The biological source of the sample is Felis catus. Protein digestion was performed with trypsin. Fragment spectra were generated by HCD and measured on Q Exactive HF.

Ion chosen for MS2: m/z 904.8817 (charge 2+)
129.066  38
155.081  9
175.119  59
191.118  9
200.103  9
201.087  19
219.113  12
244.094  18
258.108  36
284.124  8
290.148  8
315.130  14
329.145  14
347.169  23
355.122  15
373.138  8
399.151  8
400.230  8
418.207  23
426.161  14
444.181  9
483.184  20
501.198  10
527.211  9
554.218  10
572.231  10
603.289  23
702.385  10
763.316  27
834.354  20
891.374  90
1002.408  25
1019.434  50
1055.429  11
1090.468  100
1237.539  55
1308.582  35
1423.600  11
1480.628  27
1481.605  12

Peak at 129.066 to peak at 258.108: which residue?
Taking the difference yields 129.042, in agreement with glutamate (E), residue mass 129.043.

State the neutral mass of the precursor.
Neutral mass = 2 × (m/z − 1.00728) = 1807.749 Da.

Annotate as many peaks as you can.
129.066 is b2+, 175.119 is y1+, 191.118 is internal AF-CO, 200.103 is internal AQ, 201.087 is internal AE, 219.113 is internal AF, 244.094 is internal AGD, 258.108 is b3+, 290.148 is y2+, 315.130 is internal AGDA, 329.145 is b4+, 347.169 is y3+, 373.138 is internal EAGD, 418.207 is y4+, 483.184 is b6-H2O+, 501.198 is b6+, 554.218 is b7-H2O+, 572.231 is b7+, 603.289 is y6+, 763.316 is y7+, 834.354 is y8+, 891.374 is y9+, 1002.408 is y10-NH3+, 1019.434 is y10+, 1090.468 is y11+, 1237.539 is y12+, 1308.582 is y13+, 1423.600 is y14+, 1480.628 is y15+

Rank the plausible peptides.
GAEAGDAFAQGAC[Carbamidomethyl]GQAGDR
Certainty: 0.99